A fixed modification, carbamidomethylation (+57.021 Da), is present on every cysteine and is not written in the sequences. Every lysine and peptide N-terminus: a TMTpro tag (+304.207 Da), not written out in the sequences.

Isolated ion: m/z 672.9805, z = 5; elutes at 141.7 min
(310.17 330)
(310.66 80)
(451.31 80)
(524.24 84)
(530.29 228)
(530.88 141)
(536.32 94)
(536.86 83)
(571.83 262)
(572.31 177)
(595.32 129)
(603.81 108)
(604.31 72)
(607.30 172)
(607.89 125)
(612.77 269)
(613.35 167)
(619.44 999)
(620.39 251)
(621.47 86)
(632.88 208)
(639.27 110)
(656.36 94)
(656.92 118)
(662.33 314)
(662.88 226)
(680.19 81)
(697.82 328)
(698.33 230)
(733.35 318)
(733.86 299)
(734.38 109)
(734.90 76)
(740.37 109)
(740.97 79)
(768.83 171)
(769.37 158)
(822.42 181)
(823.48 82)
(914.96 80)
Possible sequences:
1) AFLADPSAFVAAAPVAAATTAAPAAAAAPAK (60%)
2) other (40%)
Observed mass: 3359.866 Da
Peak annotations:
451.31: y1
619.44: y3
310.17: y3^2
536.32: y9^2
571.83: y10^2
822.42: b5
662.33: b10^2
697.82: b11^2
733.35: b12^2
620.39: y3 13C
823.48: b5 13C

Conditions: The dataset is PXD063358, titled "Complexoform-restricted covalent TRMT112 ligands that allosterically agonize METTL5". Derived from Homo sapiens. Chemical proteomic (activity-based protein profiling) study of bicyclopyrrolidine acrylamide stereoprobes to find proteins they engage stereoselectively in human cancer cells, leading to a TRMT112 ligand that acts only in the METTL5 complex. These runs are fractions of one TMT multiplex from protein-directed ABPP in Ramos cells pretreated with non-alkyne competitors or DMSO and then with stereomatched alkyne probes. Digestion protease: trypsin. Peptide fragmentation: CID. Low-resolution MS/MS; allow 0.5 m/z on fragment masses.